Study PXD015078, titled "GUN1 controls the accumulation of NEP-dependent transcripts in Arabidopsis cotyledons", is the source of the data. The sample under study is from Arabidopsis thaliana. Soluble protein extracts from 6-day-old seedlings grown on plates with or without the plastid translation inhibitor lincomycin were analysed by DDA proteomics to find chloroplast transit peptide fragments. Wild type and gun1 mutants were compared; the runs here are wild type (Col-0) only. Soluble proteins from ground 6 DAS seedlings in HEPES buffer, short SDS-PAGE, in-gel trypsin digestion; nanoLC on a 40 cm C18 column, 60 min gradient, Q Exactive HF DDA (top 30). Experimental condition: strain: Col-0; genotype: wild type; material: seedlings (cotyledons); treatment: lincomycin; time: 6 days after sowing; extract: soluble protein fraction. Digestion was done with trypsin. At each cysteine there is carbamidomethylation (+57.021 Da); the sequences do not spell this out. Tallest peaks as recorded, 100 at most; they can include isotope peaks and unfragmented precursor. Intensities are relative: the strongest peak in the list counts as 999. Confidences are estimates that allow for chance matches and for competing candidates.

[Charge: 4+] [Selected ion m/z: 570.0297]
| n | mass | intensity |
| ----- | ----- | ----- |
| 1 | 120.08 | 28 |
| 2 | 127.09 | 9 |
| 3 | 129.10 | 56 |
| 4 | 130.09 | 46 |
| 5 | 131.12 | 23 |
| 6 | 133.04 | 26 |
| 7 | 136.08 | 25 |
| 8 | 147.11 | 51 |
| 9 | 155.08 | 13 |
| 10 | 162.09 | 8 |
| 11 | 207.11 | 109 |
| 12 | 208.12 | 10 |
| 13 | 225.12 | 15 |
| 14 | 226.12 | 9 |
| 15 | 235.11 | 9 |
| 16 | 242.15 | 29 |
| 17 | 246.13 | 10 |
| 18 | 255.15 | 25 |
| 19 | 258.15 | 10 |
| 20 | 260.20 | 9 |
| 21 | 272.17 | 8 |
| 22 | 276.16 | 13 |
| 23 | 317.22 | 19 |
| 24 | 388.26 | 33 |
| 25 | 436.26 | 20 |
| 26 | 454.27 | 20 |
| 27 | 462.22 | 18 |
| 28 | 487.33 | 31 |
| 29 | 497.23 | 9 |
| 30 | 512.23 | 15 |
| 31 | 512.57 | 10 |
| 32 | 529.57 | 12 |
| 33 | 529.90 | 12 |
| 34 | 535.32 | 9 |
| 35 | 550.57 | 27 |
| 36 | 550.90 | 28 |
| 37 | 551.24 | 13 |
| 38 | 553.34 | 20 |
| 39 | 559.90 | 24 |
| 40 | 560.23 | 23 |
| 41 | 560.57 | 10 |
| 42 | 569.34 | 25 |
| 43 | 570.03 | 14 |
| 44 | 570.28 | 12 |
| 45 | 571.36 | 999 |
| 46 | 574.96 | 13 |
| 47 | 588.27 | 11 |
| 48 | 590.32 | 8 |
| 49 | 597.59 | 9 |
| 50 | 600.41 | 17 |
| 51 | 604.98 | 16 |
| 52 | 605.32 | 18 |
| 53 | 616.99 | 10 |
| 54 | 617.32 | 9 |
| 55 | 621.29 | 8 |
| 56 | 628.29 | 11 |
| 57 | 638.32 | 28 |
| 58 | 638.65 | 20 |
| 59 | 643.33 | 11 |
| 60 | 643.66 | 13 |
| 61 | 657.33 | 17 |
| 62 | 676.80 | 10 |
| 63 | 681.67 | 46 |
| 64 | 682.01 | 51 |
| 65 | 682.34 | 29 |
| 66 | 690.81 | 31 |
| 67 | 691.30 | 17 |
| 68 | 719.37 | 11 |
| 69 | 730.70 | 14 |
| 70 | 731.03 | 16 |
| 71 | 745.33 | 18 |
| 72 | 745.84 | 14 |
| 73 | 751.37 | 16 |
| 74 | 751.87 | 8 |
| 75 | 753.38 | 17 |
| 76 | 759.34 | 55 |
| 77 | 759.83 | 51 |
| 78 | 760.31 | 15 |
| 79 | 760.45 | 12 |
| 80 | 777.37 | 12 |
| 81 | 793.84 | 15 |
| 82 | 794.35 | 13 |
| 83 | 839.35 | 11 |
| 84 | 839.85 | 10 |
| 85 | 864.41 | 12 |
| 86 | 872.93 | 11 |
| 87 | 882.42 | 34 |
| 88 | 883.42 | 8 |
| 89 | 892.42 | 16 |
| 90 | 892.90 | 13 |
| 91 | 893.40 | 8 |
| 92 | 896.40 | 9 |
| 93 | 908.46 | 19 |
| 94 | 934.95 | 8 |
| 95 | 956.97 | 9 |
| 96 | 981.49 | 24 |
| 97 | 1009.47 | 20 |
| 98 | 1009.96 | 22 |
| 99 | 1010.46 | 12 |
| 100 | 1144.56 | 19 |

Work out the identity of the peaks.
imm(F) 120.08, y1-H2O+ 129.10, y1-NH3+ 130.09, imm(C(cam)) 133.04, imm(Y) 136.08, y1+ 147.11, a2+ 207.11, a2+ isotope 208.12, b2+ 235.11, int(AGL) 242.15, y2+ 260.20, y3+ 317.22, y4+ 388.26, y5+ 487.33, b14+++ 559.90, b14+++ isotope 560.23, b14+++ 2nd isotope 560.57, precursor++++ 570.03, precursor++++ isotope 570.28, b15+++ 597.59, y6+ 600.41, y16+++ 604.98, y16+++ isotope 605.32, y17+++ 643.33, y17+++ isotope 643.66, y18+++ 681.67, y18+++ isotope 682.01, y18+++ 2nd isotope 682.34, b12++ 690.81, b12++ isotope 691.30, y19+++ 730.70, y19+++ isotope 731.03, b13++ 759.34, b13++ isotope 759.83, y7+ 760.45, b14++ 839.35, b14++ isotope 839.85, b18++ 1009.47

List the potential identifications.
SFDDGNRDRPYGHCLVAGLK - 99%